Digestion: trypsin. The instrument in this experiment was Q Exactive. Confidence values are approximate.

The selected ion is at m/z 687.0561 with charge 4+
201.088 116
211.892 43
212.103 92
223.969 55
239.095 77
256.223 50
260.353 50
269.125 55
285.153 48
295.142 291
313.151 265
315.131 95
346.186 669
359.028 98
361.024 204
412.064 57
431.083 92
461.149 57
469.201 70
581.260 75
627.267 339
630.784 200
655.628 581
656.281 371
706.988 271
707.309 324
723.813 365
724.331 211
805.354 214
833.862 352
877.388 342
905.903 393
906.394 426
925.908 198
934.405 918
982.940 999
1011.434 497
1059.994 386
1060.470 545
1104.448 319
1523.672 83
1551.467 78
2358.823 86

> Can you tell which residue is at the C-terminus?
Arginine, symbol R.

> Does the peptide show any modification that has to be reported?
No modification to report.

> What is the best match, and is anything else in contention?
AENPTNPGPGGSGYWRPGNSGSGSDGNR
Conf.: 99%

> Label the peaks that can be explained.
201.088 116 [b2+]
211.892 43 [unassigned]
212.103 92 [int(NP)]
223.969 55 [unassigned]
239.095 77 [unassigned]
256.223 50 [unassigned]
260.353 50 [unassigned]
269.125 55 [int(NPG)]
285.153 48 [unassigned]
295.142 291 [int(NPT-H2O)]
313.151 265 [int(NPT)]
315.131 95 [b3+]
346.186 669 [y3+]
359.028 98 [unassigned]
361.024 204 [unassigned]
412.064 57 [unassigned]
431.083 92 [unassigned]
461.149 57 [unassigned]
469.201 70 [unassigned]
581.260 75 [unassigned]
627.267 339 [b6+]
630.784 200 [y13++]
655.628 581 [y20+++]
656.281 371 [unassigned]
706.988 271 [y22+++]
707.309 324 [b7-NH3+]
723.813 365 [y14++]
724.331 211 [b7+]
805.354 214 [y15++]
833.862 352 [y16++]
877.388 342 [y17++]
905.903 393 [y18++]
906.394 426 [unassigned]
925.908 198 [y19-NH3++]
934.405 918 [y19++]
982.940 999 [y20++]
1011.434 497 [y21++]
1059.994 386 [unassigned]
1060.470 545 [unassigned]
1104.448 319 [y12+]
1523.672 83 [unassigned]
1551.467 78 [unassigned]
2358.823 86 [unassigned]

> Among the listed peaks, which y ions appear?
y3, y12, y13, y14, y15, y16, y17, y18, y19, y20, y21 and y22.

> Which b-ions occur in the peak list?
b2, b3, b6 and b7.